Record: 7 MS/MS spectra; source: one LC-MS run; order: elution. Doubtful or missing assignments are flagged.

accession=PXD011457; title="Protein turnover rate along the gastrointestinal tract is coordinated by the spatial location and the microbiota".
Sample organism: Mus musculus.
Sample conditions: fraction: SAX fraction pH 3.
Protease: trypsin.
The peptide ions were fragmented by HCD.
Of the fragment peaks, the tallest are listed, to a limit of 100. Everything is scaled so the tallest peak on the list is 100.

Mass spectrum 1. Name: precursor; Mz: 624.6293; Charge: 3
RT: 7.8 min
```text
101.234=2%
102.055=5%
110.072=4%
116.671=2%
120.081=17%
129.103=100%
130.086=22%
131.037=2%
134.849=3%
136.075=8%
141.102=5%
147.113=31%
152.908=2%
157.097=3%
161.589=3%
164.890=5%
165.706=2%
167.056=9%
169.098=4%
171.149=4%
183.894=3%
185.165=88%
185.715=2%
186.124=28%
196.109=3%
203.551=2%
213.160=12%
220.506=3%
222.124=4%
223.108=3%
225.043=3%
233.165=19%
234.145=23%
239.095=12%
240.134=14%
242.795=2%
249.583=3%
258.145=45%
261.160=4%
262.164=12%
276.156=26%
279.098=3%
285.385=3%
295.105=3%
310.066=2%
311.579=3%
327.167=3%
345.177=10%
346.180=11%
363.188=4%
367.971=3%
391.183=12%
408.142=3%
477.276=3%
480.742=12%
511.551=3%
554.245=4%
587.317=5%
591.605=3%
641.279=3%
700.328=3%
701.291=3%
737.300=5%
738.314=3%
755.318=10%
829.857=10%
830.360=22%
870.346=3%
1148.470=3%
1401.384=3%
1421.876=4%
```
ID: VIGKGSEKSDDNSYDEK picked at isotope +1
Estimated probability: 0.99
Modified residues: none | Elemental formula: C77H123N21O33 | Matched intensity: 60% | Protein: Serine--tRNA ligase, cytoplasmic (Sars1, P26638) | Residues: 250-266 | Taxon: Mus musculus | Neutral mass: 1870.866 Da (M+1 peak)
Fragment matches:
102.055: imm(E)
129.103: y1-H2O
130.086: y1-NH3
136.075: imm(Y)
147.113: y1
185.165: a2
213.160: b2
258.145: y2-H2O
276.156: y2
327.167: int(SEK-H2O)
345.177: int(SEK)
391.183: y3
408.142: int(YDE)
554.245: y4
641.279: y5
737.300: y13^2
755.318: y6
829.857: y15^2
830.360: y15^2+i
870.346: y7

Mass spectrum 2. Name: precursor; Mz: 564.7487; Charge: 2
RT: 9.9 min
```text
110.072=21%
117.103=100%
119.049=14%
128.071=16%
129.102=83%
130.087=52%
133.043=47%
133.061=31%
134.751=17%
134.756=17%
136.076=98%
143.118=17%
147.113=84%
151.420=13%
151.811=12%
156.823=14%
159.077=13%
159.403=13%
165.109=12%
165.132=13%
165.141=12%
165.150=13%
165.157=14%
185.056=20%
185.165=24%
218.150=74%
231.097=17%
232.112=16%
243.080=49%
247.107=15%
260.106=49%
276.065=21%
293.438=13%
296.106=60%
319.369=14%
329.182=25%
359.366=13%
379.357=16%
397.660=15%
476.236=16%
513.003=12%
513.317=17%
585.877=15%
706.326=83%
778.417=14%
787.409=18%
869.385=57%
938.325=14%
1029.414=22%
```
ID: VC(+57.02)YTEEEAK
Estimated probability: 0.99
Modified residues: carbamidomethylation on C2 | Elemental formula: C47H73N11O19S | Error: +2.1 ppm | Matched intensity: 49% | Protein: Cytochrome c1, heme protein, mitochondrial (Cyc1, Q9D0M3) | Residues: 138-146 | Taxon: Mus musculus | Neutral mass: 1127.483 Da | Peptide ends: one end was not made by the enzyme
Fragment matches:
129.102: y1-H2O
130.087: y1-NH3
133.043: imm(C(cam))
136.076: imm(Y)
147.113: y1
218.150: y2
232.112: a2
260.106: b2
329.182: y3-H2O
476.236: y4
706.326: y6
869.385: y7
1029.414: y8

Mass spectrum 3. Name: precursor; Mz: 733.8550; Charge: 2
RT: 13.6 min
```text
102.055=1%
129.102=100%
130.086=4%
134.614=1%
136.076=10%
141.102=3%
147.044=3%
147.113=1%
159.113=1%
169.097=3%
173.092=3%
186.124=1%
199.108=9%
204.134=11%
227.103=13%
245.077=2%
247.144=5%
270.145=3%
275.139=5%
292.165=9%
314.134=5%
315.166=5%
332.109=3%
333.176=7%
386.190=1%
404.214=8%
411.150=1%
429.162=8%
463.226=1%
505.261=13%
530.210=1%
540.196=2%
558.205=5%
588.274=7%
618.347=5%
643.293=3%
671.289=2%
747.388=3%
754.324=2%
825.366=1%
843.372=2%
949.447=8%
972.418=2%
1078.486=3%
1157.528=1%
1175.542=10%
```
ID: YKPESDELTAE(+57.02)K
Estimated probability: 0.70
Neutral mass: 1465.695 Da
Fragment matches:
102.055: imm(E)
129.102: y1-H2O
130.086: y1-NH3
136.076: imm(Y)
147.113: y1
275.139: b2-NH3
292.165: b2
314.134: int(PES)
315.166: y2-H2O
332.109: int(ESD)
333.176: y2
404.214: y3
429.162: int(PESD)
505.261: y4
558.205: int(PESDE)
588.274: y10^2
618.347: y5
671.289: int(PESDEL)
747.388: y6
949.447: y8
1078.486: y9
1157.528: y10-H2O
1175.542: y10

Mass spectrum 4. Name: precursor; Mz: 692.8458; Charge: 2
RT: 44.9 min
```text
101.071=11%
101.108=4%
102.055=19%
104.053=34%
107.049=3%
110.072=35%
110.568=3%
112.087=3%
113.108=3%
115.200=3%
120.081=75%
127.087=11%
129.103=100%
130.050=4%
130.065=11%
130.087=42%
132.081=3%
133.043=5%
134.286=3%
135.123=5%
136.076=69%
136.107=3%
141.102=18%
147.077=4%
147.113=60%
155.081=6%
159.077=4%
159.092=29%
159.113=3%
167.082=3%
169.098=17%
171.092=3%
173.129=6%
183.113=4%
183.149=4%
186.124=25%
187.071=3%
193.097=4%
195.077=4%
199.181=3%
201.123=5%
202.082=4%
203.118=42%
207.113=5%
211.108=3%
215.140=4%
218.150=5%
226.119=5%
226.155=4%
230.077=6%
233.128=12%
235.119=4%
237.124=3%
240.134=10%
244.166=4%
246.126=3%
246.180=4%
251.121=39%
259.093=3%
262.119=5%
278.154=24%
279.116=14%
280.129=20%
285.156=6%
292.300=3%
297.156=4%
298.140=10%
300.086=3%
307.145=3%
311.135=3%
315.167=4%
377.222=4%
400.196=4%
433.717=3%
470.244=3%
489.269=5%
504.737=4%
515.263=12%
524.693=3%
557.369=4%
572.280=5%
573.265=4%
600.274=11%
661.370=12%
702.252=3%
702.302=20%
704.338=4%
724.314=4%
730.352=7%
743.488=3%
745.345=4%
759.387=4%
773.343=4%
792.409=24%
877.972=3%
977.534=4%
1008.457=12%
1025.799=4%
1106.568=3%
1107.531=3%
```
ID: FMEK(+57.02)MGINVMK
Estimated probability: 0.70
Neutral mass: 1383.677 Da
Fragment matches:
101.108: imm(K)
102.055: imm(E)
104.053: imm(M)
120.081: imm(F)
129.103: y1-H2O
130.087: y1-NH3
147.113: y1
251.121: a2
278.154: y2
279.116: b2
285.156: int(GIN)
377.222: y3
489.269: y8^2
504.737: b8^2
661.370: y6
724.314: b5
792.409: y7
977.534: y8
1008.457: b8
1106.568: y9
1107.531: b9

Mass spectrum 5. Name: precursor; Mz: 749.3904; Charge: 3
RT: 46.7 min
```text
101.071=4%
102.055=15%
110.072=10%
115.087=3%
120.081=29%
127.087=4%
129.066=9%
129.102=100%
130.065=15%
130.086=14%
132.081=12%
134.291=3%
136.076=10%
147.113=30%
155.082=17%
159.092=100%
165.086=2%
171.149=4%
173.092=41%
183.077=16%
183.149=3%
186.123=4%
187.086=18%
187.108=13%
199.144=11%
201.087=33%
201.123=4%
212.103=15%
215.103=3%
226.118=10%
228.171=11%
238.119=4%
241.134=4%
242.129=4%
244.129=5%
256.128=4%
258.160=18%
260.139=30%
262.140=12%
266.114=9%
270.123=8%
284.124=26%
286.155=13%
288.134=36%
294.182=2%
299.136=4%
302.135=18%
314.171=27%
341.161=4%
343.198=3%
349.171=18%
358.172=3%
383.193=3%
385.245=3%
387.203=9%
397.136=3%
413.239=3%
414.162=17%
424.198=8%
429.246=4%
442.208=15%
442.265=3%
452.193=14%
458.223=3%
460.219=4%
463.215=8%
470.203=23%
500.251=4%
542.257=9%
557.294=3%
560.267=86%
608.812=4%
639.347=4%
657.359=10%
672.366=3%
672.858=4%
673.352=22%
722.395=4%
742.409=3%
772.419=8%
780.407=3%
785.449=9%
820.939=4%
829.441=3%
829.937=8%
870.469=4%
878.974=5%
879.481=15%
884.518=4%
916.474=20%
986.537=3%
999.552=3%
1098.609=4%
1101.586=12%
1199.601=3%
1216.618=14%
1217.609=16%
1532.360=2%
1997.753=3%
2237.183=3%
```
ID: EATWVVDVKN(+0.98)GKGSVLPNSDK picked at isotope +2
Estimated probability: 0.90
Modified residues: deamidation on N10 | Elemental formula: C98H158N26O34 | Matched intensity: 75% | Protein: Sterol carrier protein 2 (Scp2, P32020) | Residues: 471-491 | Taxon: Mus musculus | Neutral mass: 2245.149 Da (M+2 peak)
Fragment matches:
102.055: a1
129.102: y1-H2O
130.086: y1-NH3
147.113: y1
159.092: imm(W)
171.149: int(VV-CO)
173.092: a2
183.077: b2-H2O
186.123: int(GK)
187.108: int(SV)
199.144: int(VV)
201.087: b2
212.103: int(PN)
215.103: int(VD)
228.171: int(VK)
244.129: y2-H2O
258.160: int(WV-CO)
260.139: int(TW-CO)
262.140: y2
270.123: int(TW-H2O)
284.124: b3-H2O
286.155: int(WV)
288.134: int(TW)
299.136: int(PNS)
302.135: b3
314.171: int(VVD)
343.198: int(DVK)
349.171: y3
358.172: int(N(+0.98)GKG)
387.203: int(TWV)
413.239: int(VVDV)
414.162: int(PNSD)
429.246: int(KN(+0.98)GK)
442.265: int(VDVK)
458.223: int(DVKN(+0.98))
463.215: y4
470.203: b4-H2O
500.251: int(WVVD)
542.257: y5-H2O
560.267: y5
608.812: y12^2
672.858: y13^2
673.352: y6
722.395: y14^2
772.419: y7
829.441: y16^2
829.937: y16^2+i
870.469: y17-NH3^2
878.974: y17^2
879.481: y17^2+i
916.474: y9
1101.586: y11
1199.601: y12-NH3
1216.618: y12

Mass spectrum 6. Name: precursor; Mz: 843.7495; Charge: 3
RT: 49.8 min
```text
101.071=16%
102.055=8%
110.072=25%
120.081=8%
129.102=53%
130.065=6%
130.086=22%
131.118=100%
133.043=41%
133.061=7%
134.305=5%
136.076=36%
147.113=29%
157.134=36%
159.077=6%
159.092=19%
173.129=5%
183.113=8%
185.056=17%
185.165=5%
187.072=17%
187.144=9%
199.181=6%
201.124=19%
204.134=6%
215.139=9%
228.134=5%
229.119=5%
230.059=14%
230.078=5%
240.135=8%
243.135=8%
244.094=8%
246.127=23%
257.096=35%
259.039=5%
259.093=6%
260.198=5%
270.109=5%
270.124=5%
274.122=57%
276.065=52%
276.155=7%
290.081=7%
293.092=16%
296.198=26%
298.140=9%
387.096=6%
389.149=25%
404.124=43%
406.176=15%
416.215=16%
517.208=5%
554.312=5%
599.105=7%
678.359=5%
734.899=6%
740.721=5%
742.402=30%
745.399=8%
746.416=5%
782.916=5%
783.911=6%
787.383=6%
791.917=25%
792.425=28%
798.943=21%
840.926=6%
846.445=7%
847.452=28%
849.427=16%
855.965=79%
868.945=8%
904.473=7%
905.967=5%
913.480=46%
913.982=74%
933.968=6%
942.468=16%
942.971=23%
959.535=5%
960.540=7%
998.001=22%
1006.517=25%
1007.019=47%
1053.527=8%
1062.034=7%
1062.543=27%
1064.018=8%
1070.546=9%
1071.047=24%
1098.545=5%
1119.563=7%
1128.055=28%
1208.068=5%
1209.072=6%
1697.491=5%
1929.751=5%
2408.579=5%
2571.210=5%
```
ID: IC(+57.02)DQWDNLGSLTHSRREALEK picked at isotope +1
Estimated probability: 0.99
Modified residues: carbamidomethylation on C2 | Elemental formula: C106H170N34O36S | Matched intensity: 51% | Protein: Alpha-actinin-4 (Actn4, P57780) | Residues: 499-519 | Taxon: Mus musculus | Neutral mass: 2528.227 Da (M+1 peak)
Fragment matches:
101.071: imm(Q)
102.055: imm(E)
110.072: imm(H)
129.102: y1-H2O
130.086: y1-NH3
133.043: imm(C(cam))
147.113: y1
159.092: imm(W)
246.127: a2
274.122: b2
276.155: y2
389.149: b3
404.124: int(C(+57.02)DQ)
517.208: b4
742.402: y13^2
798.943: y14^2
847.452: y15-NH3^2
855.965: y15^2
904.473: y16-H2O^2
913.480: y16^2
913.982: y16^2+i
998.001: y17-NH3^2
1006.517: y17^2
1007.019: y17^2+i
1062.034: y18-NH3^2
1062.543: y18-NH3^2+i
1070.546: y18^2
1071.047: y18^2+i
1128.055: y19^2
1208.068: y20^2

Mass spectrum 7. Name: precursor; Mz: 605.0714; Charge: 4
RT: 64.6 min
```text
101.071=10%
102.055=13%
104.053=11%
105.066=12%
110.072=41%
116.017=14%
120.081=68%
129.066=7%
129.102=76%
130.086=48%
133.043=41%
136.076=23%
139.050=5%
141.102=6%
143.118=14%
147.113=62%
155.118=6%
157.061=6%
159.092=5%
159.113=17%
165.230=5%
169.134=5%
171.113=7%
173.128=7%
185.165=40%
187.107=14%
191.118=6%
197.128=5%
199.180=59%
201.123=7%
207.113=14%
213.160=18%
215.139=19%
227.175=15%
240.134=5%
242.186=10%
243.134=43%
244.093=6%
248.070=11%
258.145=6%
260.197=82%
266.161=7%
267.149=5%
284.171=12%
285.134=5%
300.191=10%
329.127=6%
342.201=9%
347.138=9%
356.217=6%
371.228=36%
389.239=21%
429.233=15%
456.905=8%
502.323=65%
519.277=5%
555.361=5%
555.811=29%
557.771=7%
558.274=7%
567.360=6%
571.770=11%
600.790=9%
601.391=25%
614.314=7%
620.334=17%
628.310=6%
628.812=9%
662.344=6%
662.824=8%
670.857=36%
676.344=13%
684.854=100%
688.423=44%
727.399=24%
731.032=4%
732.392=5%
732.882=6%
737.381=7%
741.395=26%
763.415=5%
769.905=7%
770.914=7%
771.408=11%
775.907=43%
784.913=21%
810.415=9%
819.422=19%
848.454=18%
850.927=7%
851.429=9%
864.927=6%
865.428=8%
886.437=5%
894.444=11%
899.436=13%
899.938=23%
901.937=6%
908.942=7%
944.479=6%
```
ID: LLTARHFRDEELSC(+57.02)SVLELK picked at isotope +1
Estimated probability: 0.99
Modified residues: carbamidomethylation on C14 | Elemental formula: C105H174N30O33S | Matched intensity: 74% | Protein: Serine (or cysteine) peptidase inhibitor, clade A, member 3K (Serpina3k, A0A0R4J0I1) | Residues: 247-266 | Taxon: Mus musculus | Neutral mass: 2416.256 Da (M+1 peak)
Fragment matches:
102.055: imm(E)
110.072: imm(H)
120.081: imm(F)
129.102: y1-H2O
130.086: y1-NH3
133.043: imm(C(cam))
147.113: y1
159.113: int(SV-CO)
173.128: int(LS-CO)
185.165: int(VL-CO)
187.107: int(SV)
197.128: int(LT-H2O)
199.180: a2
201.123: int(LS)
213.160: int(VL)
215.139: int(LT)
227.175: b2
242.186: y2-H2O
243.134: int(EL)
248.070: int(SC(+57.02))
260.197: y2
285.134: int(HF)
300.191: int(SVL)
329.127: int(C(+57.02)SV-H2O)
342.201: int(VLE)
347.138: int(C(+57.02)SV)
356.217: int(LEL)
371.228: y3-H2O
389.239: y3
429.233: int(SVLE)
456.905: b11^3
502.323: y4
555.361: b5
555.811: b9^2
601.391: y5
620.334: b10^2
676.344: b11-NH3^2
684.854: b11^2
688.423: y6
732.392: b12-H2O^2
732.882: b12-NH3^2
741.395: b12^2
775.907: b13-H2O^2
784.913: b13^2
848.454: y7
864.927: b14^2
865.428: b14^2+i
899.436: b15-H2O^2
899.938: b15-NH3^2